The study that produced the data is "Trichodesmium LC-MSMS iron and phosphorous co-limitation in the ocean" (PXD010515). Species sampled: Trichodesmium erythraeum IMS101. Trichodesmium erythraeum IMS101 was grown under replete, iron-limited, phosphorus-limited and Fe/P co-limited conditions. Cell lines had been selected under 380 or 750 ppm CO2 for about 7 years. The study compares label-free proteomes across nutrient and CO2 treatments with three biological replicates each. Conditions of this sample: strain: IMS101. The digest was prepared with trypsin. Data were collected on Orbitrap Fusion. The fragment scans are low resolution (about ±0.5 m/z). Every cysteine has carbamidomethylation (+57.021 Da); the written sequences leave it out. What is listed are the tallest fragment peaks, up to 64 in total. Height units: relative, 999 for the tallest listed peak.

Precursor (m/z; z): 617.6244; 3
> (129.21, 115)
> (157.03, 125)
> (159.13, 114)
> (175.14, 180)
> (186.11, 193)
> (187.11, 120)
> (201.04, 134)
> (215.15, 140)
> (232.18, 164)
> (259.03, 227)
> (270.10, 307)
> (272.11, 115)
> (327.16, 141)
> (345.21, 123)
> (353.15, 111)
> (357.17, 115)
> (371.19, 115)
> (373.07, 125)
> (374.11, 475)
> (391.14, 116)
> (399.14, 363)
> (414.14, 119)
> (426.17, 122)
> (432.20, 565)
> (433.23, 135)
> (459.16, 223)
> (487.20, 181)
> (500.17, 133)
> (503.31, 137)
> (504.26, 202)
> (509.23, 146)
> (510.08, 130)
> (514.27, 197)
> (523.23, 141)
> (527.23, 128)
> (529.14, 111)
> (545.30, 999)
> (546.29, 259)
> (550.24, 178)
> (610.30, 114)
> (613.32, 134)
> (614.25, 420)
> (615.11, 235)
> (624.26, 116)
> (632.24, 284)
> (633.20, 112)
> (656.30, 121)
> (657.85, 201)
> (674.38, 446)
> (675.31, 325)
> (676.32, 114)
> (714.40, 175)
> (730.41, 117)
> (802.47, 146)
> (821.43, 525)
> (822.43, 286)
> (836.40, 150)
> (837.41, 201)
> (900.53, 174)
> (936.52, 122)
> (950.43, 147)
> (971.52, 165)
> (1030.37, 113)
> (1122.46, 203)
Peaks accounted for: {"y5": 545.30, "y4": 432.20, "y7": 821.43, "b3-NH3": 374.11, "y6": 674.38, "b5-H2O": 614.25, "y7 M+1": 822.43, "b5": 632.24, "y5 M+1": 546.29, "b2-NH3": 259.03, "y10": 1122.46, "b4": 504.26, "b4-NH3": 487.20, "y1": 175.14, "y2": 232.18, "y8": 950.43, "y3-H2O": 327.16, "y4 M+1": 433.23, "b3-H2O": 373.07, "y3": 345.21, "y6-H2O": 656.30, "b3": 391.14, "y11(2+)": 610.30, "b9": 1030.37, "b5 M+1": 633.20}
Peptide call: QM[Oxidation]DLQPGDEFEISLGR (confidence 99%)
Formula: C78H123N21O29S
Error: -0.1 ppm
Share of listed intensity explained: 52%
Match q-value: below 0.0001
From protein: Transcriptional regulator AbrB (Tery_1859, Q114F9)
Observed mass: 1849.851 Da
Stretches of unproven order: Q1-D3, G7-D8